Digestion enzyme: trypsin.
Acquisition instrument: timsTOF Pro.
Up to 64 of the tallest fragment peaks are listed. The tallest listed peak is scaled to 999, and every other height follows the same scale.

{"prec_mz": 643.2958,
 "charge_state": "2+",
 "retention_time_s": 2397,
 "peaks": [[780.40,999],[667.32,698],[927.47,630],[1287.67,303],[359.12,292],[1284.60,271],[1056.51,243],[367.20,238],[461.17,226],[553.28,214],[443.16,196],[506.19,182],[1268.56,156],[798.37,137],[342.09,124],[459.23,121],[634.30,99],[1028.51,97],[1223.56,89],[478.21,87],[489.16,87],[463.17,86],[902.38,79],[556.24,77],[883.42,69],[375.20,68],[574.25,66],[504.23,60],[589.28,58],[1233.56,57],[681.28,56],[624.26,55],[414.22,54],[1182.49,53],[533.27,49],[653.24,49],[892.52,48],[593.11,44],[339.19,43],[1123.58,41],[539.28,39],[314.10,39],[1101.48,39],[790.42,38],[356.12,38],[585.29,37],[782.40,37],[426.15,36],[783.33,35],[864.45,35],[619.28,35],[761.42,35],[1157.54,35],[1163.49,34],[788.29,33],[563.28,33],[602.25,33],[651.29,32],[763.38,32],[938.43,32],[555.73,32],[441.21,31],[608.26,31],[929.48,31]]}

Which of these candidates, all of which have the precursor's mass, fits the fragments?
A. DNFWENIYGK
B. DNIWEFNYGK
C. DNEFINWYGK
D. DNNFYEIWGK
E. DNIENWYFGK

DNEFINWYGK, labeled C. Ion types: b and y; matched: 2 for A, 2 for B, 9 for C, 1 for D and 1 for E.

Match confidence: secure
Fragment assignments: {"342.09": "b3-NH3", "359.12": "b3", "367.20": "y3", "375.20": "internal FIN", "414.22": "internal INW", "489.16": "b4-NH3", "506.19": "b4", "553.28": "y4", "602.25": "b5-NH3", "619.28": "b5", "634.30": "precursor-H2O^2+", "667.32": "y5", "763.38": "y6-NH3", "780.40": "y6", "902.38": "b7-NH3", "927.47": "y7", "1056.51": "y8"}